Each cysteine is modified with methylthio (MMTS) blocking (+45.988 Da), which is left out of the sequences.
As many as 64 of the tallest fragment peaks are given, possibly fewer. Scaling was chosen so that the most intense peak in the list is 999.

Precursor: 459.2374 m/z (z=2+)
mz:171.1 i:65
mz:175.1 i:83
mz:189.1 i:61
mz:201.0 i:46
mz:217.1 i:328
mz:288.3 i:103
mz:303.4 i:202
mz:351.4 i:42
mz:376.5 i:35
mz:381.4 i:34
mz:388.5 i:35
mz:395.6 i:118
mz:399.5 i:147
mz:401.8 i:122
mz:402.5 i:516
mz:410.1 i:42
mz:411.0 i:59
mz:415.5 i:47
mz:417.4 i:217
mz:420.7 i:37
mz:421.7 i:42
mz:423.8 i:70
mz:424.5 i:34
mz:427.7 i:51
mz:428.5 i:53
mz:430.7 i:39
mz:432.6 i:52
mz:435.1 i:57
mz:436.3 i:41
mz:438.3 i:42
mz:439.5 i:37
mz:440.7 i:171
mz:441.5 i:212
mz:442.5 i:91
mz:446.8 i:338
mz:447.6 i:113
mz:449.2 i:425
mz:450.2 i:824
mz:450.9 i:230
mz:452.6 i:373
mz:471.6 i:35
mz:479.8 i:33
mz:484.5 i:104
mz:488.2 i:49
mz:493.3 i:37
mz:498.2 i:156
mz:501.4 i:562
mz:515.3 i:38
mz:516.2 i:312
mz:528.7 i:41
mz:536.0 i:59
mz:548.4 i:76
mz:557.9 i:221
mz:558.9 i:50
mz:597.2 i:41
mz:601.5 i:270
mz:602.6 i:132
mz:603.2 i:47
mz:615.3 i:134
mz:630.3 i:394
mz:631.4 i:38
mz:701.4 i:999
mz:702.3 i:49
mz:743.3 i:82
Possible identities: {"TDAEVVQR": 0.99}
Mods: none; Chemical formula: C37H64N12O15; Matched intensity: 53%; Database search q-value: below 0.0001; Protein match: Heat shock protein 83 (BEMITA_LOCUS7799, A0A7S5HG21); Protein positions: 47-54; Organism: Bemisia tabaci; Measured neutral mass: 916.460 Da; Order not fixed by the main ion series: T1-D2
Labelled peaks: 701.4 y6, 450.2 p-H2O 2+, 501.4 y4, 402.5 y3, 630.3 y5, 217.1 b2, 516.2 b5, 417.4 b4, 303.4 y2, 498.2 b5-H2O, 615.3 b6, 288.3 b3, 175.1 y1, 743.3 b7, 189.1 a2, 702.3 y6 13C, 597.2 b6-H2O, 631.4 y5 13C

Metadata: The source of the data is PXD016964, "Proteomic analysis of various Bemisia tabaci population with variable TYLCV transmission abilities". Species sampled: Bemisia tabaci. Experimental condition: material: whole adult insects; medium: cotton seedlings. The protease here was trypsin. The measurements were made on LTQ Orbitrap Velos. Fragment tolerance: 0.5 m/z.